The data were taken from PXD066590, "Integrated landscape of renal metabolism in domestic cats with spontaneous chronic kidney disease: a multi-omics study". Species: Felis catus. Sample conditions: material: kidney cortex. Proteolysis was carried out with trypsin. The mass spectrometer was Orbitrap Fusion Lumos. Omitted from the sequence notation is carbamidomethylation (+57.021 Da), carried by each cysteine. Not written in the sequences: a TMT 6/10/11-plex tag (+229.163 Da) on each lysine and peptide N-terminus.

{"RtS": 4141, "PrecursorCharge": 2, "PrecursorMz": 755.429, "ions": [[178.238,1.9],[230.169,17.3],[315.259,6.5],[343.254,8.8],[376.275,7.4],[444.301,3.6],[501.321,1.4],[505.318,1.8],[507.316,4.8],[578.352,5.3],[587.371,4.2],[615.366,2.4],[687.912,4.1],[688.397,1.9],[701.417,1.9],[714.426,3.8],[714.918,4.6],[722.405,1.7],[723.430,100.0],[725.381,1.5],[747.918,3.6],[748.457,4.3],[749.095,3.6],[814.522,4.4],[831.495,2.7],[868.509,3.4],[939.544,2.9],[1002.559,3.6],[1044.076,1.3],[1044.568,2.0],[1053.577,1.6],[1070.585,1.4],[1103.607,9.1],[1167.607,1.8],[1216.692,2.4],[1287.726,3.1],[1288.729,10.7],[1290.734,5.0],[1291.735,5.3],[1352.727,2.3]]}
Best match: ITGNM(ox)GLAMK
ID confidence: confident, 99%
Elemental formula: C59[13C]8H118N14[15N]2O18S2 | Calculated monoisotopic mass: 1508.8461 Da | Explained intensity: 74% | Bonds covered: 8 of 9 | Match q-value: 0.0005 | Protein match: Sterol carrier protein 2 (SCP2, A0ABI7ZBT2) | Position in protein: 540-549 | Protein's organism: Felis catus | Observed mass: 1508.843 Da | Order taken from the database: G6-L7
Ion assignments:
- y1+, 376.275
- y2+, 507.316
- y3+, 578.352
- y5+, 748.457
- y9+, 1167.607
- b1+, 343.254
- b2+, 444.301
- b3+, 501.321
- b4+, 615.366
- y6-CH4SO+, 831.495
- y8-CH4SO+, 1002.559
- y9-CH4SO+, 1103.607
- b7-CH4SO+, 868.509
- b8-CH4SO+, 939.544
- b9-CH4SO+, 1070.585
- a1+, 315.259
- a4+, 587.371
- p-CH4SO++, 723.430
- whole tag, 230.169